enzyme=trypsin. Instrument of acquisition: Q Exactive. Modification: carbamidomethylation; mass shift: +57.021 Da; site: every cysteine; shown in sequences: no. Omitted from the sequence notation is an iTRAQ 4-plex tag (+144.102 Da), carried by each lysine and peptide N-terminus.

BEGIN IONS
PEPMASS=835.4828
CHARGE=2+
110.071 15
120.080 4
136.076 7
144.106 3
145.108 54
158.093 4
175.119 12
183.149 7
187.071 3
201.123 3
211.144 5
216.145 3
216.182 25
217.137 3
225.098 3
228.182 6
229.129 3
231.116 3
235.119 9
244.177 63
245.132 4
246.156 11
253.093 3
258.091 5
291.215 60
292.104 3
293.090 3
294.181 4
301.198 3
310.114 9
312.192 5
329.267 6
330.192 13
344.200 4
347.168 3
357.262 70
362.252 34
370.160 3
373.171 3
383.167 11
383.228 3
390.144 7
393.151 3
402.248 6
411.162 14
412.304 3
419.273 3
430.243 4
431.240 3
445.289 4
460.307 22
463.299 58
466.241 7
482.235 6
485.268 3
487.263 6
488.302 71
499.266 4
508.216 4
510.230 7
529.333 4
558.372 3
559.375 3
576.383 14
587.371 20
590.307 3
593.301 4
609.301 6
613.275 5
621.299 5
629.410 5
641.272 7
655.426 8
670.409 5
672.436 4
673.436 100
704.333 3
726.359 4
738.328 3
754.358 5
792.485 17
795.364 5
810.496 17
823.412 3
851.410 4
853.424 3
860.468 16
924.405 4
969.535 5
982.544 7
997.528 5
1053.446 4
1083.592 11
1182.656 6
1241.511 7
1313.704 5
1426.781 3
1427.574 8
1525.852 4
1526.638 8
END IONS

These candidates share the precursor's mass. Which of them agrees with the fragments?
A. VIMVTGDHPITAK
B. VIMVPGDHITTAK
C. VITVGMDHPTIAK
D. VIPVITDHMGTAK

The answer is A.

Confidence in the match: firm
Peaks accounted for: [(110.071, "imm(H)"), (145.108, "whole tag"), (183.149, "int PI-CO"), (201.123, "int VT"), (211.144, "int PI"), (216.182, "a1"), (217.137, "int IM-CO"), (225.098, "int DH-CO"), (231.116, "int MV"), (235.119, "int HP"), (244.177, "b1"), (245.132, "int IM"), (253.093, "int DH"), (291.215, "y1"), (294.181, "int PIT-H2O"), (310.114, "int GDH"), (312.192, "int PIT"), (329.267, "a2"), (344.200, "int IMV"), (357.262, "b2"), (362.252, "y2"), (373.171, "int VTGD"), (383.228, "int PITA"), (411.162, "int TGDH"), (445.289, "y3-H2O"), (460.307, "a3"), (463.299, "y3"), (488.302, "b3"), (499.266, "b8^2"), (558.372, "y4-H2O"), (559.375, "a4"), (576.383, "y4"), (587.371, "b4"), (655.426, "y5-H2O"), (670.409, "b5-H2O"), (673.436, "y5"), (792.485, "y6-H2O"), (810.496, "y6"), (860.468, "b7"), (969.535, "a8"), (982.544, "y8"), (997.528, "b8"), (1083.592, "y9"), (1182.656, "y10"), (1313.704, "y11"), (1426.781, "y12")]